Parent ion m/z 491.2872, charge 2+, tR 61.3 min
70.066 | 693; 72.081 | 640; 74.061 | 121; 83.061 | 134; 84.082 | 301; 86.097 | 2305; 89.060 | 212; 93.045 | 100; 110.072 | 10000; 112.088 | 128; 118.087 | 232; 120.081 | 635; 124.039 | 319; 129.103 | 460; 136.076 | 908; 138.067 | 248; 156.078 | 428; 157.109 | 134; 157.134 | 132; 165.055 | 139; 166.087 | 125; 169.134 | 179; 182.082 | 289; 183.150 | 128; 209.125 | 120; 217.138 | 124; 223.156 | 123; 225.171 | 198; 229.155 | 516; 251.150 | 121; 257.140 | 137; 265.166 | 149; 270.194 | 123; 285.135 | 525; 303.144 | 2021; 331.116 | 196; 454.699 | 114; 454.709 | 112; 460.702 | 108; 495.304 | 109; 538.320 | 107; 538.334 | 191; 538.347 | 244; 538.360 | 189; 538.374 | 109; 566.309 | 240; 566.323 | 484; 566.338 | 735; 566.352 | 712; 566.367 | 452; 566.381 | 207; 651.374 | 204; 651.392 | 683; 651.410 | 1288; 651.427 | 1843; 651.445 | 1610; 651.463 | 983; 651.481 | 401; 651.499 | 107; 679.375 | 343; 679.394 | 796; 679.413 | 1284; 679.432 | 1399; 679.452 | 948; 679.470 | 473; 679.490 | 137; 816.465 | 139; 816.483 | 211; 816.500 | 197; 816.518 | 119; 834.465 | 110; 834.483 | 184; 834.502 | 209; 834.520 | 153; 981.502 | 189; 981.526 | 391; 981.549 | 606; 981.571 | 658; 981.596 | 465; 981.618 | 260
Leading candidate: RLPAGAIHF, probability 98%
PTMs: none; Formula: C46H72N14O10; Mass error: +4.3 ppm; Share of listed intensity explained: 49%; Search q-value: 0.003; Measured neutral mass: 980.560 Da; Order not fixed by the main ion series: R1-L2, P3-G5
Fragment ions: {"immonium P": 70.07, "immonium L/I": 86.10, "immonium H": 110.07, "immonium R-NH3": 112.09, "immonium F": 120.08, "y1": 166.09, "int(IH-CO)": 223.16, "int(IH)": 251.15, "b2": 270.19, "y2-H2O": 285.14, "y2": 303.14, "b5": 495.30, "a6": 538.35, "b6": 566.34, "a7": 651.43, "b7": 679.43, "b8": 816.48}

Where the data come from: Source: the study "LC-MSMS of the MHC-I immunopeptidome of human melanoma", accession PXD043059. Species sampled: Homo sapiens. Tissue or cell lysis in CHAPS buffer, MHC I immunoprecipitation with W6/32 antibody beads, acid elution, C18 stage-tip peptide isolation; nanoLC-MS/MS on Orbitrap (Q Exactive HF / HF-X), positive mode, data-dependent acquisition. Recorded for this sample: extract: MHC class I immunoprecipitated peptides. Digestion enzyme: none used.